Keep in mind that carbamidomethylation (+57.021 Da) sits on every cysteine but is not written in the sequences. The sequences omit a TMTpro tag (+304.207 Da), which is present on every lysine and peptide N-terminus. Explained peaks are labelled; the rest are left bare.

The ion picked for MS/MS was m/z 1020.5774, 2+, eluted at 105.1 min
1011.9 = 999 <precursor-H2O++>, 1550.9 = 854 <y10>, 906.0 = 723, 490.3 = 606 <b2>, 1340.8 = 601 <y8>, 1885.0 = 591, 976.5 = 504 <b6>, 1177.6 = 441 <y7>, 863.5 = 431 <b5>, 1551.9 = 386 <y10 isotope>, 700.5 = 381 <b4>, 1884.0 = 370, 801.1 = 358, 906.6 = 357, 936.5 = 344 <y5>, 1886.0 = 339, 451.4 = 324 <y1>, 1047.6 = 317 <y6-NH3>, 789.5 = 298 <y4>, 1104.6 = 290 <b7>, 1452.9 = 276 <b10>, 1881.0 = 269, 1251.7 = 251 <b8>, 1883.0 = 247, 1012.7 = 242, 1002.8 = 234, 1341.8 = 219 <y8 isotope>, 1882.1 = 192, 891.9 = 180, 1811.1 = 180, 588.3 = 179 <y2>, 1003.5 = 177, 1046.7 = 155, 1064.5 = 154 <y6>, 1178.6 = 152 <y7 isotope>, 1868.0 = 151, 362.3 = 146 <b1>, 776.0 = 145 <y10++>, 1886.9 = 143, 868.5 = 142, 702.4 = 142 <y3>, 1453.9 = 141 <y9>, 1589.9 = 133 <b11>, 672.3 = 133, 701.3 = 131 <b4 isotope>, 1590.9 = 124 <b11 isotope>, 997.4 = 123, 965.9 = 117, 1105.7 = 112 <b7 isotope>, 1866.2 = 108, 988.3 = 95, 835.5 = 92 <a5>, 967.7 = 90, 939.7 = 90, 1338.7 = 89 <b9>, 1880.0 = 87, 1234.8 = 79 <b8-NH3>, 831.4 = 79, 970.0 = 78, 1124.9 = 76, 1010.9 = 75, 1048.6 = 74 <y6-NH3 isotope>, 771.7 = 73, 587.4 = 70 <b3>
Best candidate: GQPIYIQFSNHK [0.99]
Modified residues: only the fixed ones
Precursor error: -2.3 ppm
Matched intensity: 60%
Bond coverage: 11 of 11
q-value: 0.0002
Order not shown by the fragments: none

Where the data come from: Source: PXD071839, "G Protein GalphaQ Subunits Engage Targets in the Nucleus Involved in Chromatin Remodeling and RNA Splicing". Origin (species): Homo sapiens. Protease: trypsin. The spectra come from Orbitrap Fusion, and fragmentation was by CID. Fragment tolerance: 0.5 m/z.